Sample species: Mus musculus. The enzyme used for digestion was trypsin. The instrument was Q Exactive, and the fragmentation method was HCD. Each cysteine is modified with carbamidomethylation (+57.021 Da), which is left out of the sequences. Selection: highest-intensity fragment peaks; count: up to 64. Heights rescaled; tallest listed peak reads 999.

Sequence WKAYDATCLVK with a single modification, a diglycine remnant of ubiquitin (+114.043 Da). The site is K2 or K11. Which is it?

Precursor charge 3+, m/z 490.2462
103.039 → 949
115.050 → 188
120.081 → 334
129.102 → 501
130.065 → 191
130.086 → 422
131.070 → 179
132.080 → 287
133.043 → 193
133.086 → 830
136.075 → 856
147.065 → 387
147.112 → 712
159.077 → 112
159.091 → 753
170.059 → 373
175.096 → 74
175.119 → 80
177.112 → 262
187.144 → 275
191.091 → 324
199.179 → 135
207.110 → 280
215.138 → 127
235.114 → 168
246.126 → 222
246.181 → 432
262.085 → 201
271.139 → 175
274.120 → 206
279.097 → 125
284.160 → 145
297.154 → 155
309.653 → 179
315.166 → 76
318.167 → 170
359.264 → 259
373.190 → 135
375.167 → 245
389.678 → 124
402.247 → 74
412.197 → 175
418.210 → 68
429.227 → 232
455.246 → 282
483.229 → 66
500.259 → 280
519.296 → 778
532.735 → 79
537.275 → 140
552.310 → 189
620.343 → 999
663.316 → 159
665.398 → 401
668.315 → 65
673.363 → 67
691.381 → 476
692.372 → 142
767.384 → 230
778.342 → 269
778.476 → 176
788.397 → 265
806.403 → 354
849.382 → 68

The modification must be on K2, not on K11, to fit y1 at 147.112, y4 at 519.296 and y5 at 620.343. The modification resides on K2; written in full, WK[GG]AYDATCLVK.

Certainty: 0.99
Fragment matches: 129.102 (y1-H2O), 130.086 (y1-NH3), 133.043 (Imm-C(cam)), 136.075 (Imm-Y), 147.112 (y1), 159.091 (Imm-W), 246.126 (CL-CO internal), 246.181 (y2), 262.085 (TC internal), 274.120 (CL internal), 279.097 (YD internal), 359.264 (y3), 373.190 (CLV internal), 375.167 (TCL internal), 389.678 (b5 2+), 412.197 (b2-NH3), 429.227 (b2), 483.229 (b3-NH3), 500.259 (b3), 519.296 (y4), 620.343 (y5), 663.316 (b4), 673.363 (y6-H2O), 691.381 (y6), 778.342 (b5), 788.397 (y7-H2O), 806.403 (y7), 849.382 (b6)